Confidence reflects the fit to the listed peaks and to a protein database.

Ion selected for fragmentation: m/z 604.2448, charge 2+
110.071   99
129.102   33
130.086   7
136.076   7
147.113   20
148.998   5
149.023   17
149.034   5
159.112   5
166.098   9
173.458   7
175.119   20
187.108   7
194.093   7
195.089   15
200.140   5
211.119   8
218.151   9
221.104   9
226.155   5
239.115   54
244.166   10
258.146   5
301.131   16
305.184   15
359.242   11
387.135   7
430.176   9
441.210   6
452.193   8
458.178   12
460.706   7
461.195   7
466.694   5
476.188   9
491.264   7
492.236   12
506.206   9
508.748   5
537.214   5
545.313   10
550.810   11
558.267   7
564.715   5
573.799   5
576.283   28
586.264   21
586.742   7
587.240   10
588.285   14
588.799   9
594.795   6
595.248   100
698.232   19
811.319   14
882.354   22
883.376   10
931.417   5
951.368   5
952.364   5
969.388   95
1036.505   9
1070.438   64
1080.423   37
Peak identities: 595.248 -> precursor-H2O^2+ | 110.071 -> imm. H | 969.388 -> y8 | 1070.438 -> y9 | 239.115 -> b2 | 882.354 -> y7 | 175.119 -> y1 | 698.232 -> y5 | 811.319 -> y6 | 476.188 -> y8-H2O^2+ | 221.104 -> b2-H2O | 211.119 -> a2 | 952.364 -> y8-NH3 | 951.368 -> y8-H2O | 537.214 -> y4
Top candidate: HTSALC[+58.0055]NSC[+58.0055]R (0.99)
Modified residues: carboxymethylation on C6 and carboxymethylation on C9
Molecular formula: C45H74N16O19S2
Monoisotopic mass: 1206.4758 Da
Precursor error: -0.6 ppm
Bond coverage: 7 of 9
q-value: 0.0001
Organism: Homo sapiens
Neutral mass: 1206.475 Da
Residues whose order the peaks leave open: N7-C9

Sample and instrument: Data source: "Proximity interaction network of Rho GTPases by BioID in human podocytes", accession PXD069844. Organism(s): Homo sapiens. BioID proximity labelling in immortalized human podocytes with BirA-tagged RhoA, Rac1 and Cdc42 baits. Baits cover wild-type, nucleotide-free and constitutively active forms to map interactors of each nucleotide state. The sample: material: immortalized podocytes, streptavidin pulldown; treatment: BioID bait Cdc42; genotype: wild type. The proteins had been digested by trypsin. Run on Orbitrap Fusion.